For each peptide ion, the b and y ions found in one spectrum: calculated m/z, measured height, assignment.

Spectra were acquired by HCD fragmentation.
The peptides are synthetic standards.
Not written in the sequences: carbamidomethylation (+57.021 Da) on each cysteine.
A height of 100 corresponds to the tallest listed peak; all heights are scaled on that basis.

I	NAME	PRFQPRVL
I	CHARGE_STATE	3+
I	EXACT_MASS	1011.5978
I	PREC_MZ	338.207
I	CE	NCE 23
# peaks
> [127.584, 3%] = b2^2
> [132.102, 20%] = y1
> [201.118, 4%] = b3^2
> [242.666, 13%] = y4^2
> [254.161, 27%] = b2
> [265.148, 17%] = b4^2
> [387.271, 9%] = y3
> [391.725, 23%] = b6^2
> [401.230, 9%] = b3
> [441.259, 13%] = b7^2
> [458.280, 26%] = y7^2
> [484.324, 100%] = y4
> [529.288, 9%] = b4
> [612.383, 3%] = y5
> [759.451, 3%] = y6

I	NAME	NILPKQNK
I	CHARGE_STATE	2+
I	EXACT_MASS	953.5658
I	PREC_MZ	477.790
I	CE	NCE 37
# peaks
> [147.113, 25%] = y1
> [228.134, 85%] = b2
> [261.156, 17%] = y2
> [307.685, 13%] = y5^2
> [341.218, 12%] = b3
> [364.227, 10%] = y6^2
> [389.214, 29%] = y3
> [517.309, 21%] = y4
> [614.362, 100%] = y5
> [727.446, 45%] = y6

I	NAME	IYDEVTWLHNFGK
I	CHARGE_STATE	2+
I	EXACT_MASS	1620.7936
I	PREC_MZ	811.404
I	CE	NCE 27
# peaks
> [147.113, 10%] = y1
> [204.134, 13%] = y2
> [277.155, 23%] = b2
> [351.203, 5%] = y3
> [392.182, 28%] = b3
> [465.246, 24%] = y4
> [521.224, 30%] = b4
> [551.296, 4%] = y9^2
> [602.305, 49%] = y5
> [615.817, 13%] = y10^2
> [620.293, 13%] = b5
> [673.330, 38%] = y11^2
> [715.389, 42%] = y6
> [721.340, 9%] = b6
> [754.862, 63%] = y12^2
> [901.468, 46%] = y7
> [907.420, 12%] = b7
> [1002.516, 100%] = y8
> [1101.584, 39%] = y9
> [1157.563, 6%] = b9
> [1230.627, 14%] = y10
> [1271.605, 9%] = b10
> [1345.654, 60%] = y11
> [1418.674, 5%] = b11
> [1475.695, 5%] = b12
> [1508.717, 5%] = y12

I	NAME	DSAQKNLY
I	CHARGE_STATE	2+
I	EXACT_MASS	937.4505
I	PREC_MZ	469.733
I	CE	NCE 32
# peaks
> [182.081, 100%] = y1
> [203.066, 37%] = b2
> [274.103, 7%] = b3
> [402.162, 23%] = b4
> [530.257, 16%] = b5
> [537.303, 30%] = y4
> [644.300, 74%] = b6
> [665.362, 9%] = y5
> [736.399, 10%] = y6
> [757.384, 20%] = b7

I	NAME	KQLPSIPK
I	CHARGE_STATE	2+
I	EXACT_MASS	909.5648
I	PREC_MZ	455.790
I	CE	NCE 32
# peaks
> [147.113, 13%] = y1
> [244.166, 100%] = y2
> [257.161, 4%] = b2
> [271.171, 2%] = y5^2
> [357.250, 3%] = y3
> [370.245, 12%] = b3
> [382.737, 2%] = b7^2
> [444.282, 2%] = y4
> [541.334, 27%] = y5
> [554.330, 12%] = b5
> [654.419, 23%] = y6
> [667.414, 28%] = b6
> [764.466, 3%] = b7
> [782.477, 14%] = y7

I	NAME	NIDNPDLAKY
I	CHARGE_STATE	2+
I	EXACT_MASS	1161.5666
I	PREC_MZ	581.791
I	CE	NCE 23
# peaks
> [182.081, 16%] = y1
> [228.134, 100%] = b2
> [310.176, 34%] = y2
> [343.161, 20%] = b3
> [353.692, 1%] = y6^2
> [381.213, 15%] = y3
> [410.714, 1%] = y7^2
> [457.204, 15%] = b4
> [491.254, 3%] = b9^2
> [494.297, 6%] = y4
> [524.769, 8%] = y9^2
> [669.284, 2%] = b6
> [706.377, 28%] = y6
> [782.368, 3%] = b7
> [820.420, 16%] = y7
> [853.405, 7%] = b8
> [935.447, 95%] = y8
> [981.500, 2%] = b9
> [1048.531, 1%] = y9

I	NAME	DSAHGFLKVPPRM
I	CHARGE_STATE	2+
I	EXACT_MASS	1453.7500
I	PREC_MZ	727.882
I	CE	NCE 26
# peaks
> [150.058, 9%] = y1
> [308.130, 7%] = b6^2
> [403.212, 2%] = y3
> [411.162, 19%] = b4
> [468.184, 12%] = b5
> [500.265, 100%] = y4
> [522.805, 5%] = y9^2
> [591.334, 37%] = y10^2
> [599.333, 19%] = y5
> [615.252, 16%] = b6
> [626.853, 9%] = y11^2
> [653.357, 12%] = b12^2
> [670.369, 35%] = y12^2
> [840.512, 16%] = y7
> [856.431, 19%] = b8
> [955.500, 42%] = b9
> [987.581, 7%] = y8
> [1044.602, 30%] = y9

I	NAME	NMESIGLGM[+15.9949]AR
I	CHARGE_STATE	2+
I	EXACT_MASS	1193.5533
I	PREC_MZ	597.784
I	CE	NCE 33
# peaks
> [175.119, 10%] = y1
> [246.091, 60%] = b2
> [246.156, 5%] = y2
> [375.133, 34%] = b3
> [393.191, 3%] = y3
> [450.213, 33%] = y4
> [462.165, 13%] = b4
> [563.297, 16%] = y5
> [620.318, 100%] = y6
> [733.403, 26%] = y7
> [820.435, 58%] = y8
> [949.477, 46%] = y9

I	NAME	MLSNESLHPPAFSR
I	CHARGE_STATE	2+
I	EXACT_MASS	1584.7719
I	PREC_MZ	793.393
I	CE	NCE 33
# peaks
> [175.119, 4%] = y1
> [245.132, 9%] = b2
> [262.151, 2%] = y2
> [332.164, 4%] = b3
> [406.214, 4%] = y7^2
> [409.219, 2%] = y3
> [446.207, 2%] = b4
> [480.257, 2%] = y4
> [506.272, 1%] = y9^2
> [575.249, 9%] = b5
> [577.309, 11%] = y5
> [627.815, 2%] = y11^2
> [662.281, 5%] = b6
> [671.331, 9%] = y12^2
> [674.362, 100%] = y6
> [727.873, 3%] = y13^2
> [775.365, 4%] = b7
> [811.421, 22%] = y7
> [912.424, 11%] = b8
> [924.505, 5%] = y8
> [1011.537, 9%] = y9
> [1140.580, 3%] = y10
> [1254.623, 2%] = y11
> [1341.655, 5%] = y12